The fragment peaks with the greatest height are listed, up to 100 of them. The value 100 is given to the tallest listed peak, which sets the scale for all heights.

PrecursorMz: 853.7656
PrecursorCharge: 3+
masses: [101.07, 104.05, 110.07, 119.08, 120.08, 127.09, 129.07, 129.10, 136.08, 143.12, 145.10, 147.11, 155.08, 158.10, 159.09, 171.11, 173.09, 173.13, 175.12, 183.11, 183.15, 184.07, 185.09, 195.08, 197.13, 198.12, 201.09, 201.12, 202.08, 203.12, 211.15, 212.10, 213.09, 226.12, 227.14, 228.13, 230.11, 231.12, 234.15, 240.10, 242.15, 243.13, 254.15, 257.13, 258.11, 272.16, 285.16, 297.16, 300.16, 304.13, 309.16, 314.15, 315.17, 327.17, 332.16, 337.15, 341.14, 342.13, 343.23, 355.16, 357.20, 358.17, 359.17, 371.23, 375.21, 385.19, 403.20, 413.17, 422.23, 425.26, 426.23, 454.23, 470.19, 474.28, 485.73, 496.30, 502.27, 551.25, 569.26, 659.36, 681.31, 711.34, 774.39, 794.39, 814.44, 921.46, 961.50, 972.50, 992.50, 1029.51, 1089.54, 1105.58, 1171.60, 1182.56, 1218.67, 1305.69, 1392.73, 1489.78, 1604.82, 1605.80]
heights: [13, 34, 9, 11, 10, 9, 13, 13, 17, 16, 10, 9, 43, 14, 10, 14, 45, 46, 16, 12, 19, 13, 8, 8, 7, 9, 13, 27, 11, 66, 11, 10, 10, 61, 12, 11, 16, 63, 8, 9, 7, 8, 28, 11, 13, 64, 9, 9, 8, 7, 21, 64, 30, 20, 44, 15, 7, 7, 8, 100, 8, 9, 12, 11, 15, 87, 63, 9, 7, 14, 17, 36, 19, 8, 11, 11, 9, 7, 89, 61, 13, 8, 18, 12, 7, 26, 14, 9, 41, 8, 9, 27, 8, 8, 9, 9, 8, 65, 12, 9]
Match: MVTAVPGAEVDPSSLLAFDYAHLR (confident, 99%)
Modified residues: none | Elemental formula: C115H179N29O35S | Calculated monoisotopic mass: 2558.2839 Da | Bonds covered: 17 of 23 | Source protein: HTH APSES-type domain-containing protein (NCU06560, Q7S9H5) | Order taken from the database: M1-V2, P6-V10, H22-L23
Ion assignments: y1 175.12; y3 425.26; y4 496.30; y5 659.36; y6 774.39; y7 921.46; y8 992.50; y9 1105.58; y10 1218.67; y11 1305.69; y12 1392.73; y13 1489.78; y14 1604.82; b2 231.12; b3 332.16; b4 403.20; b5 502.27; y14-NH3++ 794.39; b3-H2O 314.15; b4-H2O 385.19; a2 203.12; a4 375.21; a5 474.28; internal PGA 226.12; internal GAE-H2O 240.10; internal VPG 254.15; internal GAE 258.11; internal VTA 272.16; internal AEV 300.16; internal PGAE 355.16; internal VTAV 371.23; internal PGAEV 454.23; internal PGAEVD 569.26; imm. M 104.05; imm. H 110.07; imm. F 120.08; imm. Y 136.08

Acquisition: The specimen is from Neurospora crassa. The sample: strain: FGSC 2489; genotype: wild type; medium: Vogel's salts, pre-grown on 2% sucrose; treatment: cellobiose; dose: 0.5%; time: 2 minute. The protease here was trypsin. Which instrument? Q Exactive.